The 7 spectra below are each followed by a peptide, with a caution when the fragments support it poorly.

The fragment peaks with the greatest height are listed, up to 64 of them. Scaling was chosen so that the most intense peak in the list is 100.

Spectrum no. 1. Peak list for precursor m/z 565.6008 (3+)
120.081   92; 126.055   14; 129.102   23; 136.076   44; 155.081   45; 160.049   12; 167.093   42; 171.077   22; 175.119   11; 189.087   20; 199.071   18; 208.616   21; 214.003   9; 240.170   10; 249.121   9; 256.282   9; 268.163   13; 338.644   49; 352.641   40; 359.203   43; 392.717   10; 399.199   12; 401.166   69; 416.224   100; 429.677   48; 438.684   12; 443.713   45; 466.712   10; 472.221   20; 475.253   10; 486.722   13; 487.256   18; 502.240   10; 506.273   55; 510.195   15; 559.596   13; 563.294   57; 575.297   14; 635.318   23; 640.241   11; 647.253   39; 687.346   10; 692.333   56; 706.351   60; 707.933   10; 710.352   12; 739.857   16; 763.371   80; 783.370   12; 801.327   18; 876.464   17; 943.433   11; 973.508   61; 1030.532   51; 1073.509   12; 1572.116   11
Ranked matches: no reliable match

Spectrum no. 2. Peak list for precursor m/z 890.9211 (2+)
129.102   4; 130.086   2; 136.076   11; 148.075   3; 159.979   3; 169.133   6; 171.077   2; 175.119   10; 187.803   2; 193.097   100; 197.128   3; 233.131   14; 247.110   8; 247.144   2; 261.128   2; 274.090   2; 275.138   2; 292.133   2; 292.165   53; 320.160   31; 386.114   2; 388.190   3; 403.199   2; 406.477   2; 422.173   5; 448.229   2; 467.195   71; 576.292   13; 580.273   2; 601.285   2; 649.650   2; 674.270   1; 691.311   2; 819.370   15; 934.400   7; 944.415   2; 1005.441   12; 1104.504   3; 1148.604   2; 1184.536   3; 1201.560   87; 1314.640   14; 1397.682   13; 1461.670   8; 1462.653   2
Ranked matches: {"[Carbamidomethyl]-YVM[Oxidation]LPVADQDQC[Carbamidomethyl]IR": "70%", "another sequence or form": "30%"}
Assigned peaks: [(175.119, "y1"), (448.229, "y3"), (576.292, "y4"), (691.311, "y5"), (819.370, "y6"), (934.400, "y7"), (1005.441, "y8"), (1104.504, "y9"), (1201.560, "y10"), (601.285, "y10(2+)"), (1314.640, "y11"), (1461.670, "y12"), (320.160, "b2"), (467.195, "b3"), (580.273, "b4"), (1184.536, "y10-17"), (1397.682, "y12-64"), (403.199, "b3-64"), (193.097, "a1"), (292.165, "a2"), (169.133, "internal PV-28"), (197.128, "internal PV"), (233.131, "internal M[Oxidation]L-28"), (247.110, "internal VM[Oxidation]"), (261.128, "internal M[Oxidation]L"), (136.076, "Imm-Y")]

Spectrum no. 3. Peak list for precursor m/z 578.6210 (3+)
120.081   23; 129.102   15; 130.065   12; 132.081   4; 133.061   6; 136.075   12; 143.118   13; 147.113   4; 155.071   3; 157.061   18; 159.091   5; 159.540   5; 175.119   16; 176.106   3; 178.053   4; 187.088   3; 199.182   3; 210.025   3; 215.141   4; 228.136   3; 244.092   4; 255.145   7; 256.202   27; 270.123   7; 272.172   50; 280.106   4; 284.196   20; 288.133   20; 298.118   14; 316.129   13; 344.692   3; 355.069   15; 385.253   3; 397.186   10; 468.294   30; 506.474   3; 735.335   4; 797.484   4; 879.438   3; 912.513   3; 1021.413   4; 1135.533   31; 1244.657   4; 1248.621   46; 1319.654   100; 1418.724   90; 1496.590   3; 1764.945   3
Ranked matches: {"EWVAIESDSVQPVPR with a sodium ion in place of a proton (+21.982 Da); the site is not settled": "90%"}
Assigned peaks: [(175.119, "y1"), (272.172, "y2"), (468.294, "y4"), (1135.533, "y10"), (1248.621, "y11"), (1319.654, "y12"), (1418.724, "y13"), (316.129, "b2"), (255.145, "y2-17"), (298.118, "b2-18"), (397.186, "b3-18"), (288.133, "a2"), (228.136, "internal VQ"), (284.196, "internal VAI"), (159.091, "Imm-W")]

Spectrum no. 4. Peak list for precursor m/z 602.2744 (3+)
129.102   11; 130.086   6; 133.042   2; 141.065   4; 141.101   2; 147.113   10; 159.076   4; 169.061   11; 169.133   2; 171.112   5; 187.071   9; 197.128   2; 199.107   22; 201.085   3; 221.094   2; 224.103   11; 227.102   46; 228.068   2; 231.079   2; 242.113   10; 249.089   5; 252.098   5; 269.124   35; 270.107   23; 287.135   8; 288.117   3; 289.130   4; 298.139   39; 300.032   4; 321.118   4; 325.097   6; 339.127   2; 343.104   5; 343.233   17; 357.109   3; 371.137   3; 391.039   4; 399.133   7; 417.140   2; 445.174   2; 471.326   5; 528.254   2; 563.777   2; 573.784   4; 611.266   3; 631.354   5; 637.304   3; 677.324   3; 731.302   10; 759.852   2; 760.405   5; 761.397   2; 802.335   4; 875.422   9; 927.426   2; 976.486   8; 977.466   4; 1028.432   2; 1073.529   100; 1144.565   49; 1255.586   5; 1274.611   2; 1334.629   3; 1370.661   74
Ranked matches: {"AVMDDFAAFVE[Methyl]KC[Carbamidomethyl]C[Carbamidomethyl]K": "35%", "another sequence or form": "65%"}
Assigned peaks: [(147.113, "y1"), (298.139, "y4(2+)"), (528.254, "y8(2+)"), (563.777, "y9(2+)"), (637.304, "y10(2+)"), (171.112, "b2"), (129.102, "y1-18"), (130.086, "y1-17"), (289.130, "y2-18"), (1255.586, "y10-18"), (133.042, "Imm-C(cam)")]

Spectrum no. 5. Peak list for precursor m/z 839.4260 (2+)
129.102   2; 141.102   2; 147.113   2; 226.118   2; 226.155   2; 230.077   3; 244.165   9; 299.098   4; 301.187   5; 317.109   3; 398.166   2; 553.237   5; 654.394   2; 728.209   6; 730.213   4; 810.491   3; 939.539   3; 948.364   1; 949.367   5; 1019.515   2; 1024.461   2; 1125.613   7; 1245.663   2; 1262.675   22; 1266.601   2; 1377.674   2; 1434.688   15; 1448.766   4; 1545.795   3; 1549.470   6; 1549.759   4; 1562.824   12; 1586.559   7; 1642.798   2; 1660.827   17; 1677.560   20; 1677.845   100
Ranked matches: {"DNSVHWERPQK[Carbamidomethyl]PK": "70%", "another sequence or form": "30%"}
Assigned peaks: [(147.113, "y1"), (244.165, "y2"), (654.394, "y5"), (810.491, "y6"), (939.539, "y7"), (1125.613, "y8"), (1262.675, "y9"), (1448.766, "y11"), (1562.824, "y12"), (230.077, "b2"), (317.109, "b3"), (553.237, "b5"), (1024.461, "b8"), (1434.688, "b11"), (129.102, "y1-18"), (226.155, "y2-18"), (1545.795, "y12-17"), (299.098, "b3-18"), (398.166, "b4-18"), (1677.845, "precursor")]

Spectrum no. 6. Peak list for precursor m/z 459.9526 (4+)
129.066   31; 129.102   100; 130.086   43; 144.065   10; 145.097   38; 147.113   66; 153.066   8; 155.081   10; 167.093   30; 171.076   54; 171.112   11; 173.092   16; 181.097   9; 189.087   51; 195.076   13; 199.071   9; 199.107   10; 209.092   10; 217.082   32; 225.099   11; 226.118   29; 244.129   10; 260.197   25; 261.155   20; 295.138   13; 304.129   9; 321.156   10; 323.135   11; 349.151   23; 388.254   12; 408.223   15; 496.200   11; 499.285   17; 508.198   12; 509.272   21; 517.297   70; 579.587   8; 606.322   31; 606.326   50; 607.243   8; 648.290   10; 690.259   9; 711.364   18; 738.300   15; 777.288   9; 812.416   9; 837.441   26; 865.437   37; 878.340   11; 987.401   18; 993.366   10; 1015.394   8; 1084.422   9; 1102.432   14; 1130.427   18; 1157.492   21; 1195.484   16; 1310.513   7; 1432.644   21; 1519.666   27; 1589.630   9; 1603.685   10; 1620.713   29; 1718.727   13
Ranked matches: {"TDTSHHDQDH[Carbamidomethyl]PTFNK": "35%", "TDTSHH[Carbamidomethyl]DQDHPTFNK": "25%", "TDTSHHDQD[Carbamidomethyl]HPTFNK": "5%", "TDTSHHD[Carbamidomethyl]QDHPTFNK": "5%", "another sequence or form": "30%"}
Assigned peaks (best match): [(147.113, "y1"), (261.155, "y2"), (408.223, "y3"), (509.272, "y4"), (606.326, "y5"), (648.290, "y10(2+)"), (1432.644, "y11"), (1519.666, "y12"), (1620.713, "y13"), (217.082, "b2"), (129.102, "y1-18"), (130.086, "y1-17"), (244.129, "y2-17"), (1603.685, "y13-17"), (1718.727, "y14-17"), (199.071, "b2-18"), (1310.513, "b11-18"), (189.087, "a2")]

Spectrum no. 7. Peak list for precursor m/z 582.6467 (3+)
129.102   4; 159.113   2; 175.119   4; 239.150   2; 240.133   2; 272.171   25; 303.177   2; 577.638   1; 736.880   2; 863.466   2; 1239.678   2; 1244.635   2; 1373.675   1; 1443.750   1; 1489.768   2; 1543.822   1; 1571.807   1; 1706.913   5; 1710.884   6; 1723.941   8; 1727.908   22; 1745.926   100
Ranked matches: {"QKVEPLRAELQEGAR with a sodium ion in place of a proton (+21.982 Da); the site is not settled": "40%", "another sequence or form": "60%"}
Assigned peaks: [(175.119, "y1"), (303.177, "y3"), (1239.678, "y11"), (1489.768, "y13"), (1443.750, "b12"), (1571.807, "b14"), (1373.675, "y12-17"), (736.880, "y13-17(2+)"), (239.150, "b2-18"), (240.133, "b2-17"), (1543.822, "a14"), (1745.926, "precursor")]

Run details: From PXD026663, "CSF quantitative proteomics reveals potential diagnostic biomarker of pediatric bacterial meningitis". Taxon: Homo sapiens. The digest was prepared with trypsin. Spectrometer: Q Exactive. Fragment peaks have been charge-reduced to 1+ wherever their charge could be determined.